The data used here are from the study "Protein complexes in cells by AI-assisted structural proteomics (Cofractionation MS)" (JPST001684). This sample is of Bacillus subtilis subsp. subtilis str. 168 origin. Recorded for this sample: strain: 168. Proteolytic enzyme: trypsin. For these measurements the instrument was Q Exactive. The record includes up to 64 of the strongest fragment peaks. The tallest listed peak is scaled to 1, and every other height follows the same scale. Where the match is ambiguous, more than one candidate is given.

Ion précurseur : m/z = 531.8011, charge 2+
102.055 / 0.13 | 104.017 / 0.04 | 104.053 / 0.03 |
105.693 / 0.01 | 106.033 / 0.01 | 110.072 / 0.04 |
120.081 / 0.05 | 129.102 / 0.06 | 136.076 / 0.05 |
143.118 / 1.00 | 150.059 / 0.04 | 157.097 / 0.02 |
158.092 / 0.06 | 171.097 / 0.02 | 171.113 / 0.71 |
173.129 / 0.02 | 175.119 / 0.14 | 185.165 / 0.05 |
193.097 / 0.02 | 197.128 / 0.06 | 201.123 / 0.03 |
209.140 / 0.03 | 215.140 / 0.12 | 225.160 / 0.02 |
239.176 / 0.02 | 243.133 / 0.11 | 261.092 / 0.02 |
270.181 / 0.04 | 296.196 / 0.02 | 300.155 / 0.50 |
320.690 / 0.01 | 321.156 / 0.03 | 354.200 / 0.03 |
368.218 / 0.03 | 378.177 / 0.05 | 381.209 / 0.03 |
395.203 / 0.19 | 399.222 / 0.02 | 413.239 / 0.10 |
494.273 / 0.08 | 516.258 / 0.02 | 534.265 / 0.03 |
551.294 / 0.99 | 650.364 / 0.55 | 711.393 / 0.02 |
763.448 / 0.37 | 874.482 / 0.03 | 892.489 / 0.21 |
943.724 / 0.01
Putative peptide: GLELVGVGYR
Confidence: 0.99
Calculated mass: 1061.5869 Da
Precursor mass error: +0.7 ppm
Bond coverage: 7 of 9
Source protein: Large ribosomal subunit protein uL6 (rplF, P46898)
Location: 87-96
Organism: Bacillus subtilis
Observed mass: 1061.588 Da
Interpreted peaks: 143.118 (a2); 551.294 (y5); 171.113 (b2); 650.364 (y6); 300.155 (b3); 763.448 (y7); 892.489 (y8); 395.203 (y3); 175.119 (y1); 102.055 (E immonium); 215.140 (int. LE-CO); 243.133 (int. LE); 413.239 (b4); 494.273 (y4); 129.102 (int. VG-CO); 158.092 (y1-NH3); 136.076 (Y immonium); 378.177 (y3-NH3); 270.181 (int. LVG); 874.482 (y8-H2O); 534.265 (y5-NH3); 321.156 (y2-NH3); 399.222 (int. ELVG); 157.097 (int. VG)